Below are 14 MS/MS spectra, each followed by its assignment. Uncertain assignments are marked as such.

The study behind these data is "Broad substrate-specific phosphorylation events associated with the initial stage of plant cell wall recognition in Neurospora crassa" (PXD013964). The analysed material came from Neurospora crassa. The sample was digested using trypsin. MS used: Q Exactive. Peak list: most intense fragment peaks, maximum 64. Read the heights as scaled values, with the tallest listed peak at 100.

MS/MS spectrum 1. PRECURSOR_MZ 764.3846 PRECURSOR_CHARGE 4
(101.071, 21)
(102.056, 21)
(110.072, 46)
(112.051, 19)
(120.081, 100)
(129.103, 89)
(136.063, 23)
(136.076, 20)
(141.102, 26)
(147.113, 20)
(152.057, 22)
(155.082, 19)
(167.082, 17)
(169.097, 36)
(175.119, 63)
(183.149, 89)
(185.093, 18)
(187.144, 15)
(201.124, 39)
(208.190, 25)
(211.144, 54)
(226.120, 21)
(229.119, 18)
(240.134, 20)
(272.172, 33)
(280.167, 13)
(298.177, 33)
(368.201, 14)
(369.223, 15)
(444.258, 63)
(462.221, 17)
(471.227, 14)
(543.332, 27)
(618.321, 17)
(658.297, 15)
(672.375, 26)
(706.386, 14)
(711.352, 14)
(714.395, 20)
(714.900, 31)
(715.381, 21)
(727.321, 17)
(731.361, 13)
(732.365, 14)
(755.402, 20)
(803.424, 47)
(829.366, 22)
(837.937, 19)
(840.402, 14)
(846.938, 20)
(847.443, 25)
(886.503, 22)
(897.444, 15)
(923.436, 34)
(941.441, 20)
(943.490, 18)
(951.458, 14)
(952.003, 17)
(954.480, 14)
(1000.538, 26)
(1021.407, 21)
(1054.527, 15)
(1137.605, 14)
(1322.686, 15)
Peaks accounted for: y1 +R at 175.12; y4 +PAT at 444.26; y5 +V at 543.33; y6 +E at 672.38; y8 +TI at 886.50; y9 +N at 1000.54; y10 +H at 1137.61; y12 +AN at 1322.69; y15²⁺ +PSV at 803.42; y16²⁺ +S at 846.94; y18²⁺ +PL at 952.00; y20³⁺ +TI at 706.39; b6 at 658.30; y16-H2O²⁺ at 837.94; y18-NH3²⁺ at 943.49; b7-H3PO4 at 727.32; b8-H3PO4 at 840.40; b9-H3PO4 at 941.44; b9-H2O at 1021.41; b9-H3PO4²⁺ at 471.23; b10-H3PO4 at 1054.53; internal PLS-H2O at 280.17; internal PLS at 298.18; Q immonium at 101.07; E immonium at 102.06; H immonium at 110.07; y16²⁺ 13C at 847.44
Interpretation: GNSRQDS(ph)LTIPLSPSVANHNTIEVPATR
ID confidence: 0.80
Alternatives: GNS(ph)RQDSLTIPLSPSVANHNTIEVPATR (prob. 0.05)
The fragments leave the site open.

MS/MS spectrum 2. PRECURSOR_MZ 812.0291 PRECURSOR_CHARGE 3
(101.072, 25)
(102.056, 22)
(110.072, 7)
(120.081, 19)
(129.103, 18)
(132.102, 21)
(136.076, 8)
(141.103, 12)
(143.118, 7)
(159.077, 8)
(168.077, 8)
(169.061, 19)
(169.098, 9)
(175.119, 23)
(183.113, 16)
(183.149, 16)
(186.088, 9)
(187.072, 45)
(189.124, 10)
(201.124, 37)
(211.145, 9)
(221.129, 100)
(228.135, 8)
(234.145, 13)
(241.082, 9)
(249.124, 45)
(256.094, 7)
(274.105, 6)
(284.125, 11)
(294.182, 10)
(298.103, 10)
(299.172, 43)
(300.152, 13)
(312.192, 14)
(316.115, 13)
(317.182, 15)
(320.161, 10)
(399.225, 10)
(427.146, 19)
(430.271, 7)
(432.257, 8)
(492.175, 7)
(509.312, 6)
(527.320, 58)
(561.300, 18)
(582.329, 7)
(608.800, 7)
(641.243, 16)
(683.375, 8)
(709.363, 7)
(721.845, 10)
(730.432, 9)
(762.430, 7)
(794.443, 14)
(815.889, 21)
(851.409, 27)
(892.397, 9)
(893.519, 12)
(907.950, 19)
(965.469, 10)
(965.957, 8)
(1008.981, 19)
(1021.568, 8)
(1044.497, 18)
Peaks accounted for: y1 +R at 175.12; y4 +SAV at 432.26; y5 +E at 561.30; y8 +SED at 892.40; b2 +TF at 249.12; b3 +A at 320.16; y11-H3PO4²⁺ at 608.80; y13-H3PO4²⁺ at 721.85; y15-H3PO4²⁺ at 815.89; y16-H3PO4²⁺ at 851.41; y17-H3PO4²⁺ at 907.95; y18-H3PO4²⁺ at 965.47; y19-H3PO4²⁺ at 1008.98; y20-H3PO4²⁺ at 1044.50; a2 at 221.13; internal ASD-H2O at 256.09; internal ASD at 274.11; E immonium at 102.06; F immonium at 120.08
Interpretation: TFASDLASTPERVS(ph)SEDESAVR
ID confidence: 0.85
Alternatives: TFASDLASTPERVSS(ph)EDESAVR (prob. 0.10)
The fragments leave the site open.

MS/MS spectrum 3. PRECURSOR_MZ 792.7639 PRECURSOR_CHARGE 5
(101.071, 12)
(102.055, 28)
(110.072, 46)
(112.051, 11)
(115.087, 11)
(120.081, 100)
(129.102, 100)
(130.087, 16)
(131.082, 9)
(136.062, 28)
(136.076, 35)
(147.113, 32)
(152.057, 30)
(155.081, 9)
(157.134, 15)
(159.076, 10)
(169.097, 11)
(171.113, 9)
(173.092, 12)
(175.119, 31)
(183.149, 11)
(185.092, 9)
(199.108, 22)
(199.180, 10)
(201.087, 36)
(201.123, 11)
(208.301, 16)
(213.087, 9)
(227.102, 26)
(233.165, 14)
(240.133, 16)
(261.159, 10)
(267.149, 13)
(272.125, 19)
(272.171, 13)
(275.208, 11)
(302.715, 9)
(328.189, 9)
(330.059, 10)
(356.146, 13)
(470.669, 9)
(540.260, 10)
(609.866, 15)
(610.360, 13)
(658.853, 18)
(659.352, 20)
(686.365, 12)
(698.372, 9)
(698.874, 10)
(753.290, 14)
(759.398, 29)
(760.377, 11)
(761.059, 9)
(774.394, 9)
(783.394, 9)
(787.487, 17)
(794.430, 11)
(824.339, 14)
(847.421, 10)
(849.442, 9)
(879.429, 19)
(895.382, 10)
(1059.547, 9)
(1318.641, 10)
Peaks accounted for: y1 +K at 147.11; y2 +K at 275.21; y22²⁺ at 1318.64; y22³⁺ at 879.43; b2 +EA at 201.09; y1-H2O at 129.10; y1-NH3 at 130.09; a1 at 102.06; a2 at 173.09; internal EAA at 272.13; internal PEE at 356.15; Q immonium at 101.07; H immonium at 110.07; Y immonium at 136.08
Interpretation: EATT(ph)EGEAAAEAIPEEEEEKHVSYSEYLAQLAEKK
ID confidence: 0.30
Alternatives: EAT(ph)TEGEAAAEAIPEEEEEKHVSYSEYLAQLAEKK (prob. 0.20); EATTEGEAAAEAIPEEEEEKHVSYSEY(ph)LAQLAEKK (prob. 0.05)
The fragments leave the site open.

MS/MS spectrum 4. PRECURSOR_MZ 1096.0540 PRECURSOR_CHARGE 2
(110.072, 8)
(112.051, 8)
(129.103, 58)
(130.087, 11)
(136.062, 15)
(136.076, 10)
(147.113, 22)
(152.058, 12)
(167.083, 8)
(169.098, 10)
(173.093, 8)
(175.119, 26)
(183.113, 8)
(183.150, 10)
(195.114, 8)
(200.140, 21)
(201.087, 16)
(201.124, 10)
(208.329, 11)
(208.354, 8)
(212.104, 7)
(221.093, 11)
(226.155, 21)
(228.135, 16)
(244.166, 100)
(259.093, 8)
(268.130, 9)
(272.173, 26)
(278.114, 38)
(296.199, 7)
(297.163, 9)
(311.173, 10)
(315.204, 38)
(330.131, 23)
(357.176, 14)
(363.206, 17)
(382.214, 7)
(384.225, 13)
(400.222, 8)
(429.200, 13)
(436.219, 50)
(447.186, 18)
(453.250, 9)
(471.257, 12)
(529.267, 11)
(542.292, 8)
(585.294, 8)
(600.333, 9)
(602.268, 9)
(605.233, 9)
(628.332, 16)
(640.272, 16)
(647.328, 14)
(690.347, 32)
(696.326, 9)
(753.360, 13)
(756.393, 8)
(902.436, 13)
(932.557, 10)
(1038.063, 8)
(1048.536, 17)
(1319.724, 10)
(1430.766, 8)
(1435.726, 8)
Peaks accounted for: y1 +K at 147.11; y3 +PA at 315.20; y6 +ASS(ph) at 640.27; y7 +L at 753.36; y15 at 1435.73; b2 +AK at 200.14; b4 +AE at 400.22; b5 +E at 529.27; b6 +V at 628.33; b7 +Q at 756.39; y1-H2O at 129.10; y1-NH3 at 130.09; y2-NH3 at 201.12; y4-H3PO4 at 384.23; y5-H3PO4 at 471.26; y6-H3PO4 at 542.29; b2-NH3 at 183.11; b4-H2O at 382.21; internal PVV at 296.20; internal AEE at 330.13; internal EVQ at 357.18; internal AEEV at 429.20
Interpretation: AKAEEVQGSATAPVVLASS(ph)PAK
ID confidence: 0.95

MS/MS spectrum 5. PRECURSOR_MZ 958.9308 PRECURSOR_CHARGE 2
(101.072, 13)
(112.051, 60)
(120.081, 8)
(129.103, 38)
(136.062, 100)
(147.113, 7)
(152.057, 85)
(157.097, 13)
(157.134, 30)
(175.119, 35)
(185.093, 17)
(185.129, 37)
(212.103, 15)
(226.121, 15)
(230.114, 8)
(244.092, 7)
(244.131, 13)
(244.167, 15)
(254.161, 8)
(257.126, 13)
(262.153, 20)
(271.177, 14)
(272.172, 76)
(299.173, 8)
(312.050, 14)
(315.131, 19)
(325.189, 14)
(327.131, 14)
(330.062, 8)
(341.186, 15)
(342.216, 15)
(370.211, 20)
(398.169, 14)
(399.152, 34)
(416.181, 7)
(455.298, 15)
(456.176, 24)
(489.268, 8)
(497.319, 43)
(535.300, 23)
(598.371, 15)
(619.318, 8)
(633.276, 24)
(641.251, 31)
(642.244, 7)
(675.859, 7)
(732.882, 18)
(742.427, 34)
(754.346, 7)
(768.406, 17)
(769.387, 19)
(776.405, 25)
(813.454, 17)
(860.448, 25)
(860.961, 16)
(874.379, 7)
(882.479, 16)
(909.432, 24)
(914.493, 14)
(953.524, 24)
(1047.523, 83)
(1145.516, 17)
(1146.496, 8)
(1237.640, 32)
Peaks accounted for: y1 +R at 175.12; y2 +P at 272.17; y5 +PPS(ph) at 633.28; y8 +PGS at 874.38; b2 +QT at 230.11; b4 +DA at 416.18; y2-H2O at 254.16; y5-H3PO4 at 535.30; y8-H3PO4 at 776.41; y11-H3PO4 at 1047.52; b2-H2O at 212.10; b3-H2O at 327.13; b4-H2O at 398.17; b4-NH3 at 399.15; b5-NH3 at 456.18; b7-H2O at 641.25; a1 at 101.07; internal DAG at 244.09; internal DAGA at 315.13
Interpretation: QTDAGADIPSSPGSPPS(ph)PR
ID confidence: 0.90

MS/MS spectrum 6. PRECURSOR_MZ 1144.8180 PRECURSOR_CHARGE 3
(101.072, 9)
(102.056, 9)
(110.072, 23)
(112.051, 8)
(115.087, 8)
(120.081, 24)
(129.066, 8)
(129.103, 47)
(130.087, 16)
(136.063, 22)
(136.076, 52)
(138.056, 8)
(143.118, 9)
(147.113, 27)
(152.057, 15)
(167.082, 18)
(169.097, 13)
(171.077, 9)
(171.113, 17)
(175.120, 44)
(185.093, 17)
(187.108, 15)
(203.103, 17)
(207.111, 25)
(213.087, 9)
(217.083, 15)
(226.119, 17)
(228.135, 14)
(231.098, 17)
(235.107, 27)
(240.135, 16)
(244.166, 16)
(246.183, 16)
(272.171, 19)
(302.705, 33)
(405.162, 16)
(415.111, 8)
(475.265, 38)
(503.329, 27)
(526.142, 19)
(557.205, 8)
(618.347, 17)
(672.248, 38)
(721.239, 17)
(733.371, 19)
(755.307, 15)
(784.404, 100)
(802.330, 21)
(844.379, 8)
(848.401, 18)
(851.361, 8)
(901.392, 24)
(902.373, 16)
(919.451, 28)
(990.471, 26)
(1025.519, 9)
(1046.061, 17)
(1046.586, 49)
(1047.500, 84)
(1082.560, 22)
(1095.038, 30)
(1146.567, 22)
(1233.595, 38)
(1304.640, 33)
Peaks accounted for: y1 +K at 147.11; y2 +V at 246.18; y5 +DKE at 618.35; y6 +D at 733.37; y7 +D at 848.40; y8 +A at 919.45; y9 +A at 990.47; y10 +G at 1047.50; y11 +V at 1146.57; y12 +S at 1233.60; y13 +A at 1304.64; b2 +TE at 231.10; b13²⁺ at 721.24; y1-H2O at 129.10; y1-NH3 at 130.09; b2-H2O at 213.09; b13-H3PO4²⁺ at 672.25; a2 at 203.10; internal VGA at 228.14; internal STTD at 405.16; E immonium at 102.06; H immonium at 110.07
Interpretation: TEPHS(ph)GNVS(ph)EAGDLASTTDVASVGAADDDKEVK
ID confidence: 0.75

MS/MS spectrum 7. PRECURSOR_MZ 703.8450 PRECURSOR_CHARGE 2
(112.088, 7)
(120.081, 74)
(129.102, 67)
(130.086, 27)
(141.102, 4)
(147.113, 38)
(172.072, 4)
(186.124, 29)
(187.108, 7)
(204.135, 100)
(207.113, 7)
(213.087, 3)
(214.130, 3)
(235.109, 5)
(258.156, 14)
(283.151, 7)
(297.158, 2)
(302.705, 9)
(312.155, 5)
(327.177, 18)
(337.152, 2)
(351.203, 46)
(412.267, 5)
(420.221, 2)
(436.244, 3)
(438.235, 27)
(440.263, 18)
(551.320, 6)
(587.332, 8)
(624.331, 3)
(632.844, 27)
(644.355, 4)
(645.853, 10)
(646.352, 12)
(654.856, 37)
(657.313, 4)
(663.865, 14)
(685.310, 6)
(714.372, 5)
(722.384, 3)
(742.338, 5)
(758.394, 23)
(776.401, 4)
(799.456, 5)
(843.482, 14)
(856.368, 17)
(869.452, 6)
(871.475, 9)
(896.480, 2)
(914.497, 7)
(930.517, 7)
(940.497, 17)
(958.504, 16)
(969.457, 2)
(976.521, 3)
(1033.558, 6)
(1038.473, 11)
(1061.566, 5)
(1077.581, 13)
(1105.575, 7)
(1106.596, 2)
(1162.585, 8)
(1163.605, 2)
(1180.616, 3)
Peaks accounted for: y1 +K at 147.11; y2 +G at 204.14; y3 +F at 351.20; y4 +S at 438.24; y5 +L at 551.32; y7 +GN at 722.38; y8 +F at 869.45; b2 +RT at 258.16; b5 +S(ph)LF at 685.31; b7 +GN at 856.37; b8 +L at 969.46; y1-H2O at 129.10; y1-NH3 at 130.09; y2-H2O at 186.12; y2-NH3 at 187.11; y4-H2O at 420.22; b3-H3PO4 at 327.18; b4-H3PO4 at 440.26; b5-H3PO4 at 587.33; b6-H3PO4 at 644.36; b7-H3PO4 at 758.39; b8-H3PO4 at 871.48; b8-H3PO4²⁺ at 436.24; b9-H3PO4 at 958.50; b9-H2O at 1038.47; b10-H3PO4 at 1105.58; a5 at 657.31; precursor-H3PO4²⁺ at 654.86; internal GN at 172.07; internal SF-CO at 207.11; internal SF at 235.11; R-NH3 immonium at 112.09; F immonium at 120.08
Interpretation: RTS(ph)LFGNLSFGK
ID confidence: 0.95

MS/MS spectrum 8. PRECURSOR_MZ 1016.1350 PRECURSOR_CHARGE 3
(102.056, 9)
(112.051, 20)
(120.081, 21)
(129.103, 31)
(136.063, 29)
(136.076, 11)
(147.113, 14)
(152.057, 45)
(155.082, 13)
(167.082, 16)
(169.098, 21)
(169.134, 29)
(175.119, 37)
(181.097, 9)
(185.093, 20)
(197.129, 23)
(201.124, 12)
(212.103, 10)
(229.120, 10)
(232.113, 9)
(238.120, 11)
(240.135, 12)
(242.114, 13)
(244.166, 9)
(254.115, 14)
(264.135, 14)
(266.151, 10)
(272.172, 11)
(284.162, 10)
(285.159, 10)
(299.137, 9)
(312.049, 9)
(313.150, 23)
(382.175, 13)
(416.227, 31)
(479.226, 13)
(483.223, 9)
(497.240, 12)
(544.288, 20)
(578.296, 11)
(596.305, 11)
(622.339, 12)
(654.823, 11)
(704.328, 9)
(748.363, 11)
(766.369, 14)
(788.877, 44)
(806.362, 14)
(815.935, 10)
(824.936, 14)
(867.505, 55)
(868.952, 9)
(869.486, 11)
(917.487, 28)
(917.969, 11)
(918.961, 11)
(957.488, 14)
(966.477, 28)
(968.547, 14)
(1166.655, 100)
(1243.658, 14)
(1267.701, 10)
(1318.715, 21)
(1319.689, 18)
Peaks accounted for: y1 +K at 147.11; y13 at 1243.66; y13²⁺ at 622.34; y1-H2O at 129.10; b3-H3PO4 at 238.12; b6-H3PO4 at 578.30; Y immonium at 136.08
Interpretation: AS(ph)PSRPNSTYVS(ph)PPTTPGTGQSSAINALK
ID confidence: 0.10
Alternatives: ASPSRPNSTY(ph)VS(ph)PPTTPGTGQSSAINALK (prob. 0.10); ASPSRPNS(ph)TYVS(ph)PPTTPGTGQSSAINALK (prob. 0.10); ASPSRPNSTYVS(ph)PPTT(ph)PGTGQSSAINALK (prob. 0.05)
The fragments leave the site open.

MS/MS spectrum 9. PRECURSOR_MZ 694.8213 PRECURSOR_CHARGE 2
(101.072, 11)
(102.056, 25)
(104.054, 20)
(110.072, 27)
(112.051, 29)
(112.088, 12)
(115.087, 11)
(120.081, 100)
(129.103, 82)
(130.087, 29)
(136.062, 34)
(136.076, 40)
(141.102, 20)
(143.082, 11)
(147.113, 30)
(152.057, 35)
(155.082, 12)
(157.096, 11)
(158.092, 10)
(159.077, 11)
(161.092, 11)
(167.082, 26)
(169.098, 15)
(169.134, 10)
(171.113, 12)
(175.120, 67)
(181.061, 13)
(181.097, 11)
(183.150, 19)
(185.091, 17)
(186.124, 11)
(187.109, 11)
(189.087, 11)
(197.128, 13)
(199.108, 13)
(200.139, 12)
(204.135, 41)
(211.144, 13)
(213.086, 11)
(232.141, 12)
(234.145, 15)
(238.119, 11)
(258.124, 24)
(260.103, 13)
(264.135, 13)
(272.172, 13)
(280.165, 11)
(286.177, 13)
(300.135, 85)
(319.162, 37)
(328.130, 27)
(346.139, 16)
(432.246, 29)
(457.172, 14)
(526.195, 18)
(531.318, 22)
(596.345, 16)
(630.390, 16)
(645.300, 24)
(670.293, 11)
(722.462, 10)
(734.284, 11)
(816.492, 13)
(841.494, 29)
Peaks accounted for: y1 +K at 147.11; y2 +G at 204.14; y3 +D at 319.16; y4 +I at 432.25; y5 +V at 531.32; y6 +V at 630.39; y8 +SV at 816.49; y1-H2O at 129.10; y1-NH3 at 130.09; y2-H2O at 186.12; y2-NH3 at 187.11; b3-H3PO4 at 346.14; a1 at 102.06; internal SVV at 286.18; F immonium at 120.08
Interpretation: (ac)-SS(ph)FESVVVIDGK
ID confidence: 0.60
Alternatives: (ac)-S(ph)SFESVVVIDGK (prob. 0.25); (ac)-SSFES(ph)VVVIDGK (prob. 0.15)
The fragments leave the site open.

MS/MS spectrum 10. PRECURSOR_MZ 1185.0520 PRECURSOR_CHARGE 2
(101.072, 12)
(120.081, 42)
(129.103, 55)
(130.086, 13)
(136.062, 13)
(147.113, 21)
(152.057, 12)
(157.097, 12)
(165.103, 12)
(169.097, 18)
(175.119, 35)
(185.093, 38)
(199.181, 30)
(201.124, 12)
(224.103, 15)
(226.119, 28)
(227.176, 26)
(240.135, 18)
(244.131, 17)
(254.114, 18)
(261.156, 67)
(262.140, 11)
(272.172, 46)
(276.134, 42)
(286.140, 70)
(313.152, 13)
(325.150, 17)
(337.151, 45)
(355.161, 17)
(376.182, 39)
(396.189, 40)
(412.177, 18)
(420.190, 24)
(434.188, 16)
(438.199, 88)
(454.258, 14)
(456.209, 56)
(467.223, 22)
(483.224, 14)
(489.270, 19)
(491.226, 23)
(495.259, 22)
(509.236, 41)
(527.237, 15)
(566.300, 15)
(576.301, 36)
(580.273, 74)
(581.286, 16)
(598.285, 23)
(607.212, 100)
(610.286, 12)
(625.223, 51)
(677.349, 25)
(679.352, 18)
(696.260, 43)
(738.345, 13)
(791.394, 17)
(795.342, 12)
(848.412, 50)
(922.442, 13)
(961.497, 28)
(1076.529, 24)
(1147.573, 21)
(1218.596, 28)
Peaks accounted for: y1 +K at 147.11; y2 +N at 261.16; y3 +D at 376.18; y4 +L at 489.27; y5 +S at 576.30; y6 +T at 677.35; y7 +N at 791.39; y8 +G at 848.41; y9 +L at 961.50; y10 +D at 1076.53; y11 +A at 1147.57; y12 +A at 1218.60; b2 +(ac)-AA at 185.09; b3 +T at 286.14; b6 +S(ph)TA at 625.22; b7 +A at 696.26; b8 +V at 795.34; y1-H2O at 129.10; y1-NH3 at 130.09; y2-NH3 at 244.13; b4-H3PO4 at 355.16; b5-H3PO4 at 456.21; b6-H2O at 607.21; b7-H3PO4 at 598.29; a2 at 157.10; internal SL at 201.12; Q immonium at 101.07
Interpretation: (ac)-AATS(ph)TAAVDQLAADLGNTSLDNK
ID confidence: 0.85
Alternatives: (ac)-AATST(ph)AAVDQLAADLGNTSLDNK (prob. 0.10)
The fragments leave the site open.

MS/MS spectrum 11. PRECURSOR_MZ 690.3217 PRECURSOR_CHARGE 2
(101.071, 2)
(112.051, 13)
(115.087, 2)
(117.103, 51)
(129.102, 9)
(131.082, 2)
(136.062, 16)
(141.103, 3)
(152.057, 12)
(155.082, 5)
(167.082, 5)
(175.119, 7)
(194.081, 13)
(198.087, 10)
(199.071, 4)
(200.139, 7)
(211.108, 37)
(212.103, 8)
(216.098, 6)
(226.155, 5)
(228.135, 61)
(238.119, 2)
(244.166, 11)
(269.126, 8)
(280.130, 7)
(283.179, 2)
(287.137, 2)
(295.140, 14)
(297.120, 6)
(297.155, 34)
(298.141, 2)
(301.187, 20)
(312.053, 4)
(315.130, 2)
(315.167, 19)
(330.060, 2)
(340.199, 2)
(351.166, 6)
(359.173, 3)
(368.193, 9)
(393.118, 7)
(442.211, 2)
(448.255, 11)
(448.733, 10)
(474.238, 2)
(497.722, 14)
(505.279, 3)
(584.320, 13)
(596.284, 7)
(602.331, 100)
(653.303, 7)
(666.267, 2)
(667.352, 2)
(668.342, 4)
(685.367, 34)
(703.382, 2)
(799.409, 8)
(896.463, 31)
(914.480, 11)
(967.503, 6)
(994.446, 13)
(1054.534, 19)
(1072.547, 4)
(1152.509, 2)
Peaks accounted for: y2 +PK at 244.17; y3 +G at 301.19; y4 +F at 448.26; y5 +G at 505.28; y6 +P at 602.33; y9 +PNT(ph) at 994.45; y9²⁺ at 497.72; y11 +SA at 1152.51; b2 +VQ at 228.14; b3 +S at 315.17; y1-H2O at 129.10; y2-H2O at 226.16; y3-H2O at 283.18; y7-H3PO4 at 685.37; y8-H3PO4 at 799.41; y9-H3PO4 at 896.46; y9-H3PO4²⁺ at 448.73; y10-H3PO4 at 967.50; y11-H3PO4 at 1054.53; b2-NH3 at 211.11; b3-H2O at 297.16; b3-NH3 at 298.14; b4-H2O at 368.19; a2 at 200.14; internal PG at 155.08; internal QS-H2O at 198.09; internal PN at 212.10; internal QS at 216.10; internal QSA-H2O at 269.13; internal QSA at 287.14; internal PGFG at 359.17; internal PNT(ph) at 393.12; Q immonium at 101.07
Interpretation: VQSAPNT(ph)PGFGPK
ID confidence: 0.99

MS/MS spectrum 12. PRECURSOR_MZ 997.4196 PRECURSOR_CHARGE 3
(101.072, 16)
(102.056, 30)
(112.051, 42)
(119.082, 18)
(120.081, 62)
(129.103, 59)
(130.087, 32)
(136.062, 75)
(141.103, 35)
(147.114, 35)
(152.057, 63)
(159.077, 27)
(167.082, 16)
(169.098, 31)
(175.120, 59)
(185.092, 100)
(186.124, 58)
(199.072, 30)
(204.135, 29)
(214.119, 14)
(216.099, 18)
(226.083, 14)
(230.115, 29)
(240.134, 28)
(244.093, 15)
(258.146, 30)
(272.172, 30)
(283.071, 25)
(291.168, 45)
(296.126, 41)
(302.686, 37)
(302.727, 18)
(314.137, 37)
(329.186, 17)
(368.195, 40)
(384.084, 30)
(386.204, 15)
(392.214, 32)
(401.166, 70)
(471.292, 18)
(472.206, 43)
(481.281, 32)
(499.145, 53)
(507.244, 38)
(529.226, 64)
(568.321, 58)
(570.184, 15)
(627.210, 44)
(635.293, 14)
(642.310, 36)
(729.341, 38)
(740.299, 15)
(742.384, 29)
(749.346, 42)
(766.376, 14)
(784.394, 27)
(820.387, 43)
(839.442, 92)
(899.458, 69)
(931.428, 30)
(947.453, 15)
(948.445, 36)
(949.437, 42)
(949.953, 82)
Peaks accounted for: -
Interpretation: no confident match

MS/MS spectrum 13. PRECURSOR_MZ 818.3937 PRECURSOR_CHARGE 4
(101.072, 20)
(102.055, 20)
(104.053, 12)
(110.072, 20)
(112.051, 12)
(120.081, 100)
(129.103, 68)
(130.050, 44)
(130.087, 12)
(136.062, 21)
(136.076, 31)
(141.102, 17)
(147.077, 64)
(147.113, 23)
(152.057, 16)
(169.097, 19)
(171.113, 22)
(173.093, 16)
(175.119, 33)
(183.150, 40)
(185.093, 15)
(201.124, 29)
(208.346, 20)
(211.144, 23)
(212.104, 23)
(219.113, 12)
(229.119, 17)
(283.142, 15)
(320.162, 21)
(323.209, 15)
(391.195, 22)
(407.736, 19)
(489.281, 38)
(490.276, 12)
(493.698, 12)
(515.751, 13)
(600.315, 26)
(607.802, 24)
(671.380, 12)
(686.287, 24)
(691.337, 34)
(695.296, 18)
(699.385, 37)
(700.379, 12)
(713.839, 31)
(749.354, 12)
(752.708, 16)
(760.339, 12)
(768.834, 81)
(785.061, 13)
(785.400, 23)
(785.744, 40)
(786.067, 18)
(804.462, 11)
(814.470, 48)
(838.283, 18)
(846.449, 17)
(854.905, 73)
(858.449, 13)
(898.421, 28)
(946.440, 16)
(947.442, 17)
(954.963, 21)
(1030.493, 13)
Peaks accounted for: y1 +R at 175.12; y4 +LNS at 489.28; y11²⁺ at 607.80; y13²⁺ +PD at 713.84; y14²⁺ +A at 749.35; y16²⁺ +PN at 854.91; y17²⁺ +S at 898.42; y18²⁺ +L at 954.96; b2-NH3 at 169.10; b3-NH3 at 283.14; E immonium at 102.06
Interpretation: GKNEPLSGTST(ph)PLLSPNAPDENGRGPDLNSR
ID confidence: 0.35
Alternatives: GKNEPLS(ph)GTSTPLLSPNAPDENGRGPDLNSR (prob. 0.25); GKNEPLSGTS(ph)TPLLSPNAPDENGRGPDLNSR (prob. 0.15); GKNEPLSGT(ph)STPLLSPNAPDENGRGPDLNSR (prob. 0.10)
The fragments leave the site open.

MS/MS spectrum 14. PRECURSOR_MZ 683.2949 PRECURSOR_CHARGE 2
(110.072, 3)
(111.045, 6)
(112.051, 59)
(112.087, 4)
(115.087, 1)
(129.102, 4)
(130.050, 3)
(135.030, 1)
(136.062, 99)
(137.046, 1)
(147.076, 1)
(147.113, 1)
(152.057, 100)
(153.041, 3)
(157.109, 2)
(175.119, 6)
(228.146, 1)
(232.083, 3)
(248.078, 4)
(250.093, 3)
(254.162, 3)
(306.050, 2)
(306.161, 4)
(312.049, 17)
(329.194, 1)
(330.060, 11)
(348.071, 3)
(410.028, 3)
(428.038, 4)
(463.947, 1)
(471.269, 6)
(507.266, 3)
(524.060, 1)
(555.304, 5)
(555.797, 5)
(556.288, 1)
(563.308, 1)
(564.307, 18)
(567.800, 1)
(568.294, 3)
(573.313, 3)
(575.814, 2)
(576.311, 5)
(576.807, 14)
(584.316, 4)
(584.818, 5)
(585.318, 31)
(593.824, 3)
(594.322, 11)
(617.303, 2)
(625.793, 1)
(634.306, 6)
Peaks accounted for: y1 +R at 175.12; y3 +GP at 329.19; b2 +RA at 228.15; y1-H2O at 157.11; y2-H2O at 254.16; precursor-H3PO4²⁺ at 634.31; R-NH3 immonium at 112.09
Interpretation: RAS(ph)TAS(ph)FRGPR
ID confidence: 0.50
Alternatives: RAST(ph)AS(ph)FRGPR (prob. 0.20); RAS(ph)T(ph)ASFRGPR (prob. 0.20)
The fragments leave the site open.